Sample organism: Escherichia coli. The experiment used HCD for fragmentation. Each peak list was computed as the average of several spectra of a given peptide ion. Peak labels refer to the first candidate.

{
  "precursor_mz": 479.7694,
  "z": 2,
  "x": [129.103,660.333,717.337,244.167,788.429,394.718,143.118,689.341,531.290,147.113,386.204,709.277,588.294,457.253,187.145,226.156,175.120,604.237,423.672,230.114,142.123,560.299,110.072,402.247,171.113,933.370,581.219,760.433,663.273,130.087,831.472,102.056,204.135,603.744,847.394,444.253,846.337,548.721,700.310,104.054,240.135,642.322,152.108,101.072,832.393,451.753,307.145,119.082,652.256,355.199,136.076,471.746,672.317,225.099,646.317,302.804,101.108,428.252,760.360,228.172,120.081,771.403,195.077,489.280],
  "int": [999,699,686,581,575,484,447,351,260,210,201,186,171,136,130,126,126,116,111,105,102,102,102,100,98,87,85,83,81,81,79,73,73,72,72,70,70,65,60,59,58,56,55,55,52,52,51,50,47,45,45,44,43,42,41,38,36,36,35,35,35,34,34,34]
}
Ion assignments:
* 175.12 = y1 +R
* 402.25 = y3 +LN
* 531.29 = y4 +E
* 660.33 = y5 +E
* 788.43 = y6 +K
* 394.72 = y6 2+
* 444.25 = y7 2+ +V
* 171.11 = b2 +AV
* 428.25 = b4 +KE
* 642.32 = y5-H2O
* 771.40 = y6-NH3
* 386.20 = y6-NH3 2+
* 143.12 = a2
* 101.11 = imm K
* 102.06 = imm E
Best hit: AVKEELNR - 99%
Chemical formula: C40H71N13O14
Bonds covered: 6 of 7
Residues the ladder does not order: L6-N7